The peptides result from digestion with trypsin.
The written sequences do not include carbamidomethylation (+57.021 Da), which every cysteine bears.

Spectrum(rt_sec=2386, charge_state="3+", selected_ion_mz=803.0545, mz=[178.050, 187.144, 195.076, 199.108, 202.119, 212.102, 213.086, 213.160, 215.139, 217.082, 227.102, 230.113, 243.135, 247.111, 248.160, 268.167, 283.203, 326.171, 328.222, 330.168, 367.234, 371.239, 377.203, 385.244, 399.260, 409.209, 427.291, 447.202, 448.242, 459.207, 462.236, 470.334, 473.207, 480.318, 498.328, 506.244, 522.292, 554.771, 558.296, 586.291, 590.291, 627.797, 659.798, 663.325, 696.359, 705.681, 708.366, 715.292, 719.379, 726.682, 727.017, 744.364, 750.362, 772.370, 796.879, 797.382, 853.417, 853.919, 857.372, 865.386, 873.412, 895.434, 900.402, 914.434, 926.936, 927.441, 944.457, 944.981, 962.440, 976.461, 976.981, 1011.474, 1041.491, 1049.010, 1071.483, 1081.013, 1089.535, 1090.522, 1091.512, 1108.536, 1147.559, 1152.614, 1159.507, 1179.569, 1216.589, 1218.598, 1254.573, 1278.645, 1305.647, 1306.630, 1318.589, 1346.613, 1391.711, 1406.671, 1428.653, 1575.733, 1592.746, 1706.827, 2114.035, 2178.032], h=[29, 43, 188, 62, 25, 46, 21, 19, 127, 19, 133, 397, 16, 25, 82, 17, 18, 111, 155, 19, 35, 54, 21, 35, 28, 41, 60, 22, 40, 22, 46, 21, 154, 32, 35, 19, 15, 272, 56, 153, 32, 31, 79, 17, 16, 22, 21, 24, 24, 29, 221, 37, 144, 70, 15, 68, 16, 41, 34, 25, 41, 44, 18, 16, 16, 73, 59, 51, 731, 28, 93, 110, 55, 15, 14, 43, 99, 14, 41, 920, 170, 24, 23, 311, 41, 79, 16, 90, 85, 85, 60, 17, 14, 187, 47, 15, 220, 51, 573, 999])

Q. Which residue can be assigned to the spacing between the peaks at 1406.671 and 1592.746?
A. The interval measures 186.075 and matches tryptophan (W), residue mass 186.079.

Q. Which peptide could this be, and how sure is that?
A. TQPEVM(+15.99)IWTSAGKPDSSQAETK [99%]

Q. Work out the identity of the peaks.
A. 2178.03 is y20 | 962.44 is y9 | 2114.04 is y20-CH4SO | 230.11 is b2 | 1592.75 is y15 | 1406.67 is y14 | 1147.56 is y11 | 473.21 is y9-NH3(2+) | 586.29 is internal PEVM(+15.99)I | 750.36 is y7 | 227.10 is internal PE | 326.17 is internal PEV | 1089.54 is y20(2+) | 248.16 is y2 | 1218.60 is y12 | 772.37 is internal PEVM(+15.99)IW | 797.38 is precursor-NH3(3+) | 199.11 is internal PE-CO | 558.30 is y5-H2O | 212.10 is b2-H2O | 1081.01 is y20-NH3(2+) | 448.24 is y4 | 726.68 is y20(3+) | 976.46 is y18(2+) | 202.12 is a2 | 865.39 is y8 | 247.11 is internal VM(+15.99) | 447.20 is internal M(+15.99)IW | 377.20 is y3 | 213.09 is b2-NH3 | 663.33 is y6 | 853.42 is y16(2+) | 926.94 is y17(2+) | 796.88 is y15(2+) | 1575.73 is y15-NH3 | 1071.48 is b20-H2O(2+) | 1090.52 is y10
Probably mixed in: TLLVAPPSVASHEER (2+, m/z 803.43): 215.14 is b2 | 328.22 is b3 | 427.29 is b4 | 498.33 is b5 | 914.43 is y8 | 1108.54 is y10 | 1179.57 is y11 | 1278.65 is y12